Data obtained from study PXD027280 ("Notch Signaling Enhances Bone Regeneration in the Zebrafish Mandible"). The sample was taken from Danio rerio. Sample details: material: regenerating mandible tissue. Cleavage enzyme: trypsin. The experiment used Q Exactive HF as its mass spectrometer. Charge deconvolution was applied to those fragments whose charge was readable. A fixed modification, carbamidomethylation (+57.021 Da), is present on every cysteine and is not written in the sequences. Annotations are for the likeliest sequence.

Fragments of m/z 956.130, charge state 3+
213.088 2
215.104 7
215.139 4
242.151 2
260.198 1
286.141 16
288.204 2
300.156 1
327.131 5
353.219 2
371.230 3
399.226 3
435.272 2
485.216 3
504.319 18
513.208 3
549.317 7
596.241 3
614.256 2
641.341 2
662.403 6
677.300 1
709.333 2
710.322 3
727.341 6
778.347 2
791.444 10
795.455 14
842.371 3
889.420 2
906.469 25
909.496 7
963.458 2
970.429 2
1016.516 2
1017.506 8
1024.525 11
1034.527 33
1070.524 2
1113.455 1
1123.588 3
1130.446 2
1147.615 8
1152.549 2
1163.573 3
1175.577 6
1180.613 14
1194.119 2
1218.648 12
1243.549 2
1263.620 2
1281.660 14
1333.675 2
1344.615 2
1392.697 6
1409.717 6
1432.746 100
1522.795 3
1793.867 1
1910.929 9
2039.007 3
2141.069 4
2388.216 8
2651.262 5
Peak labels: 260.198 (y2), 504.319 (y4), 795.455 (y7), 909.496 (y8), 1024.525 (y9), 1123.588 (y10), 1180.613 (y11), 1281.660 (y12), 641.341 (y12 2+), 1409.717 (y13), 1522.795 (y14), 963.458 (y17 2+), 2039.007 (y18), 1070.524 (y19 2+), 1163.573 (y20 2+), 215.139 (b2), 727.341 (b6), 1392.697 (y13-NH3), 1793.867 (y16-NH3), 709.333 (b6-H2O), 710.322 (b6-NH3), 327.131 (internal-PN(deam)N), 513.208 (internal-PN(deam)NW), 614.256 (internal-PN(deam)NWT)
Potential peptides:
  LTPN(deam)NWTLDQCIQTGVDNPGHPFIK, 65%
  LTPNN(deam)WTLDQCIQTGVDNPGHPFIK, 30%
Positional isomers that this scan does not fully resolve.
Protein: Creatine kinase S-type, mitochondrial (ckmt2a, A0A2R9YJH5); Location: 79-103; Observed mass: 2865.368 Da